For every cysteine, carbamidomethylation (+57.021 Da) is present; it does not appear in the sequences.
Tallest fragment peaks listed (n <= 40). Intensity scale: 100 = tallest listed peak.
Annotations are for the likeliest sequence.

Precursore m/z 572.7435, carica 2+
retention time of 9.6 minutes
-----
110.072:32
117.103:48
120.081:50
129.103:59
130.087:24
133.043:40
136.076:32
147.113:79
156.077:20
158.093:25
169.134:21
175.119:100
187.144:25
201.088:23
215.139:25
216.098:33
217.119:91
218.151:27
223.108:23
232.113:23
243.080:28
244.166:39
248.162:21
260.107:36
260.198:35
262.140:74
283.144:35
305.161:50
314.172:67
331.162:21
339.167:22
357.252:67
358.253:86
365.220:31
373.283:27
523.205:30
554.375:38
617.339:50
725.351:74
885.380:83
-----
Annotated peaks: y1 (147.113), y2 (218.151), y3 (365.220), y7 (725.351), y8 (885.380), y9++ (523.205), b2 (260.107), y1-H2O (129.103), y1-NH3 (130.087), a2 (232.113), imm F (120.081), imm C(cam) (133.043)
Candidates, best first:
1. VCCGSSEFAK - 0.99
PTMs: only the fixed ones | Theoretical neutral mass: 1143.4689 Da | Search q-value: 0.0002 | Measured neutral mass: 1143.472 Da | Order not fixed by the main ion series: G4-E7

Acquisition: Sample: Arabidopsis thaliana. Recorded for this sample: strain: T87 cell line; material: cultured cells; genotype: stably expressing 3xFLAG-10xHis-NRPE1 and GFP; extract: anti-FLAG affinity purified Pol V complex; medium: JPL3 medium. The digestion used trypsin. Fragmentation: HCD; instrument: Q Exactive.